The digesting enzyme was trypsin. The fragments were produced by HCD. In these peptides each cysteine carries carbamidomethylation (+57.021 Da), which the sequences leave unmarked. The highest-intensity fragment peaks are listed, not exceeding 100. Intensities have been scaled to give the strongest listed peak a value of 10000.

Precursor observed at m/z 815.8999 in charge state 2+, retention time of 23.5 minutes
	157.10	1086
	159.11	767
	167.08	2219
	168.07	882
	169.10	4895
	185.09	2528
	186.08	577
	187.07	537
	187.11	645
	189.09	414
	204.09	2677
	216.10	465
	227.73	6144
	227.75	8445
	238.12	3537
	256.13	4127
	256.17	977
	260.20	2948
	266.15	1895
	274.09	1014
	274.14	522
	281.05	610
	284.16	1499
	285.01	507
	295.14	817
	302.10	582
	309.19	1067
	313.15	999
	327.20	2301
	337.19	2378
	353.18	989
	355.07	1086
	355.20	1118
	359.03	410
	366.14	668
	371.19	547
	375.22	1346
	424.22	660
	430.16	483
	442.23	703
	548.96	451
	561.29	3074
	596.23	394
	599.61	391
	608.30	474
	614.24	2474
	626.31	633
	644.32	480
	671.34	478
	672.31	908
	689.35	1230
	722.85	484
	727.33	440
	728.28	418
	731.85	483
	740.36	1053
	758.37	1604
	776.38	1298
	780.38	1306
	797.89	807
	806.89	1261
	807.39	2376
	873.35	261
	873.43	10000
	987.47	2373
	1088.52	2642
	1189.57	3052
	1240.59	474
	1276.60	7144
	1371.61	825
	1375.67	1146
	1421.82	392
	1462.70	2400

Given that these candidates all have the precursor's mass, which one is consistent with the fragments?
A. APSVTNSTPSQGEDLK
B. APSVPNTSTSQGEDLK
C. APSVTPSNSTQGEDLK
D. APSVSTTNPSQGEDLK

Answer D: APSVSTTNPSQGEDLK. b and y ions with a match: 16 for A, 14 for B, 13 for C and 21 for D.

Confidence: 0.99
Peaks accounted for:
y8: 873.43
y12: 1276.60
b2: 169.10
b3: 256.13
b3-H2O: 238.12
y5: 561.29
y11: 1189.57
y2: 260.20
y10: 1088.52
int. PS: 185.09
int. PSQGED: 614.24
y14: 1462.70
b4-H2O: 337.19
precursor-NH3++: 807.39
y9: 987.47
a4: 327.20
int. PS-H2O: 167.08
int. PSV-H2O: 266.15
b8: 758.37
int. PSV: 284.16
y3: 375.22
y15++: 780.38
y7: 776.38
precursor-H2O++: 806.89
y6: 689.35
y13: 1375.67
b4: 355.20
int. PS-CO: 157.10
b8-H2O: 740.36
int. TNP: 313.15
y6-NH3: 672.31
b14: 1371.61
int. TNP-H2O: 295.14
int. SV-CO: 159.11
b5: 442.23
b5-H2O: 424.22
int. SV: 187.11
b7-H2O: 626.31
int. GED: 302.10
int. PSVS: 371.19
int. GE: 187.07
int. SVS: 274.14
y14-H2O++: 722.85
int. QGED: 430.16
y14++: 731.85
b7: 644.32
y6-H2O: 671.34
int. TN: 216.10
int. ST: 189.09